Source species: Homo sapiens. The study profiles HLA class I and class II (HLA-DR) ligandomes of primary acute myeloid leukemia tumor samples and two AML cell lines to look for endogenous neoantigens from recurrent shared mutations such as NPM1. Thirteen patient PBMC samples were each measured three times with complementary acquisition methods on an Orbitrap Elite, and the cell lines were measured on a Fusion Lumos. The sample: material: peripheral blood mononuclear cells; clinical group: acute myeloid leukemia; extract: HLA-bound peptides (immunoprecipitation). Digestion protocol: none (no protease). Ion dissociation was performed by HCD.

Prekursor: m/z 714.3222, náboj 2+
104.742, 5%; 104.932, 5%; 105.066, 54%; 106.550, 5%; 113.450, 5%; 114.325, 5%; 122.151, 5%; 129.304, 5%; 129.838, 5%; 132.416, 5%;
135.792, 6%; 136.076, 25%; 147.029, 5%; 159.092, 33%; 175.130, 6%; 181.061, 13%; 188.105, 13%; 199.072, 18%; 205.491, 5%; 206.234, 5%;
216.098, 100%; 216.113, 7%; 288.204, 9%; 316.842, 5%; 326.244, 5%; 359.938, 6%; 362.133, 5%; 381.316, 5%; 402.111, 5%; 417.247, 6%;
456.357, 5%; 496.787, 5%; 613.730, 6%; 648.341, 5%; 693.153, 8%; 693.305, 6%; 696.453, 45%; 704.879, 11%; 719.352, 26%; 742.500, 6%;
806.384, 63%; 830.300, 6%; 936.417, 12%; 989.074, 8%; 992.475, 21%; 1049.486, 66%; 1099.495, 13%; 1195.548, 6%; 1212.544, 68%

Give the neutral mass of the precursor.
By the relation M = (m/z − 1.00728) × 2, M is 1426.630 Da.

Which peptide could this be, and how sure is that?
SQYGWSGNMERI
Estimated probability: 0.99

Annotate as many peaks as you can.
mz,ion
216.098,b2
1212.544,y10
1049.486,y9
806.384,y7
159.092,W immonium
719.352,y6
136.076,Y immonium
199.072,b2-NH3
188.105,a2
288.204,y2
417.247,y3
362.133,b3-NH3

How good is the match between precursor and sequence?
With a calculated m/z of 714.3223, the error comes to -0.1 ppm.

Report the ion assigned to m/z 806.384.
The peak at m/z 806.384 belongs to y7, i.e. the last 7 residues (SGNMERI), charge 1+.

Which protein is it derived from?
Putative endoplasmin-like protein (HSP90B2P, Q58FF3), residues 289 to 300 (shared; other genes: 1).